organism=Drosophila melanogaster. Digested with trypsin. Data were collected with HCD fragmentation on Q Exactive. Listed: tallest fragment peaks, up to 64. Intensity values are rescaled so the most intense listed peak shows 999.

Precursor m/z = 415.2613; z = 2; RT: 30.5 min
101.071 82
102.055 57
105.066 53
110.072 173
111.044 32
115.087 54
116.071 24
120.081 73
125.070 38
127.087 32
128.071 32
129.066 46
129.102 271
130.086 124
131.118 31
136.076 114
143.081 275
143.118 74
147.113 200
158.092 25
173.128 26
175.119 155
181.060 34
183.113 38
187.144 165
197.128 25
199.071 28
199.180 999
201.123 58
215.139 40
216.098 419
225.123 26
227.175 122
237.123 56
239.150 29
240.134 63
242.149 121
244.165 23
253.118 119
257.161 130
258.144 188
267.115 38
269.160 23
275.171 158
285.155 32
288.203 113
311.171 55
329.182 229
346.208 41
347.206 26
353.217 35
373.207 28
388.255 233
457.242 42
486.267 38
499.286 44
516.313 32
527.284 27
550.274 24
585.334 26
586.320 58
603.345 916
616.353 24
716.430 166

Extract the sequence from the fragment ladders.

Given a precursor m/z of 415.2613 and a charge of 2+, the neutral mass equals 828.508 Da.

From the C-terminus, the y series, with water plus one proton (19.018) as its origin:
y1 147.113: +128.095 = K
y2 275.171: +128.058 = Q
y3 388.255: +113.084 = L/I
y4 516.313: +128.058 = Q
y5 603.345: +87.032 = S
y6 716.430: +113.085 = L/I
What remains between the final y ion and the whole peptide (MH+)? 113.09 = L/I

LISQLQK matches; calculated mass 828.507 Da. These steps cannot tell L from I.

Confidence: 99%
Ion assignments:
immonium Q: 101.071
y_1-H2O+: 129.102
y_1-NH3+: 130.086
y_1+: 147.113
internal-IS-CO: 173.128
internal-IS-H2O: 183.113
a_2+: 199.180
internal-IS: 201.123
internal-SQ: 216.098
b_2+: 227.175
internal-QL: 242.149
y_2-H2O+: 257.161
y_2-NH3+: 258.144
y_2+: 275.171
internal-ISQ-H2O: 311.171
internal-ISQ: 329.182
y_3+: 388.255
internal-SQLQ: 457.242
y_4-NH3+: 499.286
y_4+: 516.313
y_5-H2O+: 585.334
y_5-NH3+: 586.320
y_5+: 603.345
y_6+: 716.430